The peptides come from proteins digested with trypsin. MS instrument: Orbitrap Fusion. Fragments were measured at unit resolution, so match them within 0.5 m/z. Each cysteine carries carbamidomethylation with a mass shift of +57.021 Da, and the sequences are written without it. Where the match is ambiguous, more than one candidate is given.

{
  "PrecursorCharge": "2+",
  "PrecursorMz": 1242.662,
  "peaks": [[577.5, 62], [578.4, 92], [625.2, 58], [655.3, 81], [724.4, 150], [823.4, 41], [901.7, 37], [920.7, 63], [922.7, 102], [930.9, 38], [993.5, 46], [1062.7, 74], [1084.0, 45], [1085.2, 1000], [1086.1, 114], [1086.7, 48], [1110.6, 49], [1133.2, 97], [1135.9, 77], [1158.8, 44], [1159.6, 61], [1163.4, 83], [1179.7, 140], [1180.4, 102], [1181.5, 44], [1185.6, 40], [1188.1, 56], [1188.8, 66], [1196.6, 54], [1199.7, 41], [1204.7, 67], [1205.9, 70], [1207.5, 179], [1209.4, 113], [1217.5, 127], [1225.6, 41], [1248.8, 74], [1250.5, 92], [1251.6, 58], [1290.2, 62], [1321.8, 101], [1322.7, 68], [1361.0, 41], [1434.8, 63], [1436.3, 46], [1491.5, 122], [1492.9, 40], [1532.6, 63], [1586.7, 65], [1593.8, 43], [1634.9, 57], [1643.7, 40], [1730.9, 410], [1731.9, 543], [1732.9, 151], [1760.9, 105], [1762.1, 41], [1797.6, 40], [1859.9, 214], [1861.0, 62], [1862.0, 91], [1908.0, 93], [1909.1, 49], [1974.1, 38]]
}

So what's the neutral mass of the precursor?
2483.309 Da, the result of (m/z minus 1.00728) times 2.

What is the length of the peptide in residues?
Length: 24 residues.

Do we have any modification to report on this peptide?
No.

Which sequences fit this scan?
SEVPVIEPAQLAAADGLVFGFPTR, probability 99%

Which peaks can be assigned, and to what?
1085.2: y(21)²⁺
1731.9: y(17) M+1
1730.9: y(17)
1859.9: y(18)
724.4: y(6)
1179.7: y(11)
1217.5: b(12)-NH3
1491.5: b(15)
1760.9: b(18)
922.7: b(9)
1321.8: y(13)
1908.0: b(19)
1250.5: y(12)
1163.4: b(11)
1322.7: y(13) M+1
1434.8: y(14)
1861.0: y(18) M+1
577.5: y(5)
1251.6: y(12) M+1
625.2: b(6)
1909.1: b(19) M+1
993.5: y(9)

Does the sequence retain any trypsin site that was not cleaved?
Zero missed sites.

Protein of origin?
NAD(P)H dehydrogenase (quinone) (KP509_35G040600, A0A8T2QGB4), residues 58 to 81.

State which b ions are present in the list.
b6, b9, b11, b15, b18 and b19.

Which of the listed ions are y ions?
y5, y6, y9, y11, y12, y13, y14, y17, y18 and y21.